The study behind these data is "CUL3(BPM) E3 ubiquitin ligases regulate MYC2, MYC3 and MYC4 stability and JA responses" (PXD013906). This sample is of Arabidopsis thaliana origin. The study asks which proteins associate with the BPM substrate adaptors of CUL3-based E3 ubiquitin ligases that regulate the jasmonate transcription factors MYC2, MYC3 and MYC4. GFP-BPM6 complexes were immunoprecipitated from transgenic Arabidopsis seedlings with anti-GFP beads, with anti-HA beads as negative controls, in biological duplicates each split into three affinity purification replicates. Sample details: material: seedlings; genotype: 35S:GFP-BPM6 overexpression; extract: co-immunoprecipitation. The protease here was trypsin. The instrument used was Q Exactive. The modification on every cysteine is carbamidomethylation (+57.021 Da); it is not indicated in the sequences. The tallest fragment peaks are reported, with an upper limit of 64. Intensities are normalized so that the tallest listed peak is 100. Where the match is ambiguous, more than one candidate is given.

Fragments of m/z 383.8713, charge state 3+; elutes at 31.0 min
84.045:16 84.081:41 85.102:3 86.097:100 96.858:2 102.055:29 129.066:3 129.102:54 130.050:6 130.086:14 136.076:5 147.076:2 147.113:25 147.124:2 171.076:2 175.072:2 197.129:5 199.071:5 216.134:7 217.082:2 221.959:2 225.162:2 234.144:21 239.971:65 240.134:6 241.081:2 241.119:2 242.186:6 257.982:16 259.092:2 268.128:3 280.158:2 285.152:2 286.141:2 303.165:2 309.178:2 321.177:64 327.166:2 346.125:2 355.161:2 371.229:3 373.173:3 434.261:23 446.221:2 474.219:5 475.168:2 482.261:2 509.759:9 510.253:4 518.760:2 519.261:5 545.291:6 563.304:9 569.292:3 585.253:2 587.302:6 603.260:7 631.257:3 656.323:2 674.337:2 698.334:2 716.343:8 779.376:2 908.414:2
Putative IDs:
* LKESEEISSK, probability 99%
Precursor mass error: -0.4 ppm; Share of listed intensity explained: 76%; Bond coverage: 8 of 9; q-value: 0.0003; Measured neutral mass: 1148.592 Da
Identified fragments: [(84.045, "immonium E-H2O"), (84.081, "immonium K-NH3"), (86.097, "immonium L/I"), (102.055, "immonium E"), (129.102, "y1-H2O"), (130.086, "y1-NH3"), (147.076, "SS-CO internal"), (147.113, "y1"), (175.072, "SS internal"), (199.071, "ES-H2O internal"), (216.134, "y2-H2O"), (217.082, "ES internal"), (225.162, "b2-NH3"), (234.144, "y2"), (241.081, "EE-H2O internal"), (242.186, "b2"), (259.092, "EE internal"), (285.152, "b5-H2O(2+)"), (303.165, "y3-H2O"), (321.177, "y3"), (346.125, "ESE internal"), (371.229, "b3"), (434.261, "y4"), (474.219, "KESE internal"), (475.168, "ESEE internal"), (509.759, "y9-H2O(2+)"), (510.253, "y9-NH3(2+)"), (518.760, "y9(2+)"), (545.291, "y5-H2O"), (563.304, "y5"), (569.292, "b5-H2O"), (587.302, "b5"), (674.337, "y6-H2O"), (698.334, "b6-H2O"), (716.343, "b6"), (779.376, "y7"), (908.414, "y8")]